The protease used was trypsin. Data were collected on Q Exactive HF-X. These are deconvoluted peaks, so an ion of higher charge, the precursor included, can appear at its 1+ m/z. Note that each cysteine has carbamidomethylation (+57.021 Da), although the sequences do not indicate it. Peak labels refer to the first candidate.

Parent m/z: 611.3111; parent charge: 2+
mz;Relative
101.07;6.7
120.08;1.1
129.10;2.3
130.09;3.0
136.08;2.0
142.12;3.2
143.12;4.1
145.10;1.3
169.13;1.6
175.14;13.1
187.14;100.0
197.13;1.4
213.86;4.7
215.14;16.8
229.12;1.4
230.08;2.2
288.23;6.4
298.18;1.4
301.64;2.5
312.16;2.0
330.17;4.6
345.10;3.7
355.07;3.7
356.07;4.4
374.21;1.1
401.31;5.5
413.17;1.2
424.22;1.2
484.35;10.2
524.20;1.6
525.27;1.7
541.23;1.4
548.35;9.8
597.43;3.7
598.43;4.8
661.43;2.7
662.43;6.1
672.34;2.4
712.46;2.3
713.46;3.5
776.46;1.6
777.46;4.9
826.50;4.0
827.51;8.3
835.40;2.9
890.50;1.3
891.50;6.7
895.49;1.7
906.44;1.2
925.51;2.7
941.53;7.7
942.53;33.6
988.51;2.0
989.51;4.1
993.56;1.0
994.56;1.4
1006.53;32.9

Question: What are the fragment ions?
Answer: 120.08 immonium F; 129.10 y1-H2O; 130.09 y1-NH3; 136.08 immonium Y; 187.14 a2; 197.13 b2-H2O; 215.14 b2; 298.18 b3-H2O; 424.22 y3; 525.27 y4; 672.34 y5; 835.40 y6; 906.44 y7

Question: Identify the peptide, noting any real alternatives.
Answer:
  TLTAYFTNYK (confidence 99%)

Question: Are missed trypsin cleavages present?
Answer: No site was missed.

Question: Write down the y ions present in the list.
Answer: y3, y4, y5, y6 and y7.

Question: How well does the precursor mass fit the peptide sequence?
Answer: Theory gives m/z 611.3111; the error is then -0.1 ppm.

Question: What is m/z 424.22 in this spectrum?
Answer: The peak at m/z 424.22 is assigned to y3, which represents the last 3 residues (NYK), charge 1+.